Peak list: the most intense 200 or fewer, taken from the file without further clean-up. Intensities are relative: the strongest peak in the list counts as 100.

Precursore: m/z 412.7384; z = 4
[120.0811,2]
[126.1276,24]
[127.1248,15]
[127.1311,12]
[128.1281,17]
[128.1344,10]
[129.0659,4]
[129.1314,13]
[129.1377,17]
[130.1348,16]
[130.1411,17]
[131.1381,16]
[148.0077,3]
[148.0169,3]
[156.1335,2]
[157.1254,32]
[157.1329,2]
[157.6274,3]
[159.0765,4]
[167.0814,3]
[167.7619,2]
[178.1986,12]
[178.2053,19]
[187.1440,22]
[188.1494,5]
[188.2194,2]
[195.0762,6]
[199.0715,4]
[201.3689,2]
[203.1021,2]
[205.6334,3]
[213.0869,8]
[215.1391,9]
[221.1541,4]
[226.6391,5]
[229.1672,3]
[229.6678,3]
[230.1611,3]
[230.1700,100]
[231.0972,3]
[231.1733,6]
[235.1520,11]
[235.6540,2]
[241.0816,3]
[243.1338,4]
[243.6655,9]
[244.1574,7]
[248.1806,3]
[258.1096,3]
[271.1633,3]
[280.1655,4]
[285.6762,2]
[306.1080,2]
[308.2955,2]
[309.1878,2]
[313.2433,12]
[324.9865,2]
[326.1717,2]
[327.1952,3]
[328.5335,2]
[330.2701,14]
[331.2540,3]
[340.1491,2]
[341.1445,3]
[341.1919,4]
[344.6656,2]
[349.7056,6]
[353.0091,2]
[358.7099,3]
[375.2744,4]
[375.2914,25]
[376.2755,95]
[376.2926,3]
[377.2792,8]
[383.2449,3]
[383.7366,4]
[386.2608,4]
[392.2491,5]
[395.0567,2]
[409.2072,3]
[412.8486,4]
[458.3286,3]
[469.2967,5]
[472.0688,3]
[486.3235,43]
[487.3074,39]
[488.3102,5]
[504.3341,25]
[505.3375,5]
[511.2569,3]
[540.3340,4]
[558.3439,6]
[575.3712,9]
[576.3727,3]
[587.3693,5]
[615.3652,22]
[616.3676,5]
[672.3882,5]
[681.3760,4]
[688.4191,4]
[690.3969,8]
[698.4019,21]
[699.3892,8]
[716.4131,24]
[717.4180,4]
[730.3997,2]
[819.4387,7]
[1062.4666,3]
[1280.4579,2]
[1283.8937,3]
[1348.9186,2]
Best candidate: K(tmt)QETIEDAQK(tmt)
ID confidence: likely, 75%
Could also be: (tmt)-KQETIEDAQK(tmt) (long shot, 20%)
Taxon: Mus musculus
Peak identities, assuming the first: y1 = 376.2755 | y2 = 504.3341 | y3 = 575.3712 | y4 = 690.3969 | y5 = 819.4387 | b2 = 486.3235 | b2++ = 243.6655 | b3 = 615.3652 | b4 = 716.4131 | b4++ = 358.7099 | y2-NH3 = 487.3074 | y2-NH3++ = 244.1574 | y3-NH3 = 558.3439 | y4-H2O = 672.3882 | b2-NH3 = 469.2967 | b2-NH3++ = 235.1520 | b4-H2O = 698.4019 | b4-NH3 = 699.3892 | b4-H2O++ = 349.7056 | a1 = 330.2701 | a2 = 458.3286 | a3 = 587.3693 | a4 = 688.4191 | internal TI-CO = 187.1440 | internal ET-CO = 203.1021 | internal ET-H2O = 213.0869 | internal TI = 215.1391 | internal ET = 231.0972 | internal IE = 243.1338 | internal QE = 258.1096 | whole tag = 230.1700 | reporter ion = 126.1276 | reporter ion = 127.1248 | reporter ion = 127.1311 | reporter ion = 128.1281 | reporter ion = 128.1344 | reporter ion = 129.1314 | reporter ion = 129.1377 | reporter ion = 130.1348 | reporter ion = 130.1411 | reporter ion = 131.1381 | internal TI-CO iso1 = 188.1494 | whole tag iso1 = 231.1733 | b2-NH3++ iso1 = 235.6540 | y1 iso1 = 377.2792 | y2-NH3 iso1 = 488.3102 | y2 iso1 = 505.3375 | y3 iso1 = 576.3727 | b3 iso1 = 616.3676 | b4 iso1 = 717.4180

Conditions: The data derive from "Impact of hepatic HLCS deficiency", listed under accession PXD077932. Sample source (organism): Mus musculus. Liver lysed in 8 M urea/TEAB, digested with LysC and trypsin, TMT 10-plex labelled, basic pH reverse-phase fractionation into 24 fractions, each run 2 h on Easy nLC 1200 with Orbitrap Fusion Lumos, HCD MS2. Experimental condition: run type: fraction series; material: liver; genotype: Hlcs floxed; time: 24 h fasted; tmt mix: eGFP-injected control and iCre-injected Hlcs liver knockout; fraction: 11. Protein digestion was performed with trypsin. Measured on Orbitrap Fusion Lumos (HCD).